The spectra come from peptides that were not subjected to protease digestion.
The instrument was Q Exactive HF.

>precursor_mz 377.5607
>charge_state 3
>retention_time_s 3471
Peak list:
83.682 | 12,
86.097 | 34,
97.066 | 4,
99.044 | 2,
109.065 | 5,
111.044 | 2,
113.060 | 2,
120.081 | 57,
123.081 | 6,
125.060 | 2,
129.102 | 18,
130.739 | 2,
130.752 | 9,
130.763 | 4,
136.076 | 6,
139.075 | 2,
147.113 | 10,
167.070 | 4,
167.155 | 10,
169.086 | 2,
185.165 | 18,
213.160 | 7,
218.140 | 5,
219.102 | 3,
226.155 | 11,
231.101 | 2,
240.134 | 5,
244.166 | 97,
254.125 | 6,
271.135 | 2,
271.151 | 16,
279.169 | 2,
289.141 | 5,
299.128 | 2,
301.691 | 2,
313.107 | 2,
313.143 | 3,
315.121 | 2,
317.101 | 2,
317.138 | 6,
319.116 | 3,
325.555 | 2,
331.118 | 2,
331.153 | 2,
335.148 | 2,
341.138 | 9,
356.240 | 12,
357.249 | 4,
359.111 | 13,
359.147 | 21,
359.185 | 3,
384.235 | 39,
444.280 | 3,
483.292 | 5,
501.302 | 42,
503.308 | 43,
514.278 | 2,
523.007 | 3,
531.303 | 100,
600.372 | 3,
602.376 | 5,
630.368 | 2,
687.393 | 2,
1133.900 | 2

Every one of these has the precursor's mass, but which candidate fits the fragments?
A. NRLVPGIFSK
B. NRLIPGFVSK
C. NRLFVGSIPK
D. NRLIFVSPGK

Candidate C.

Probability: 99%
Peak identities: L/I immonium = 86.097, F immonium = 120.081, y1-H2O = 129.102, y1 = 147.113, y2-H2O = 226.155, y2 = 244.166, b2-NH3 = 254.125, b2 = 271.151, a3 = 356.240, y3 = 357.249, b3 = 384.235, y4 = 444.280, y5-H2O = 483.292, y5 = 501.302, a4 = 503.308, b4-NH3 = 514.278, b4 = 531.303, y6 = 600.372, a5 = 602.376, b5 = 630.368, b6 = 687.393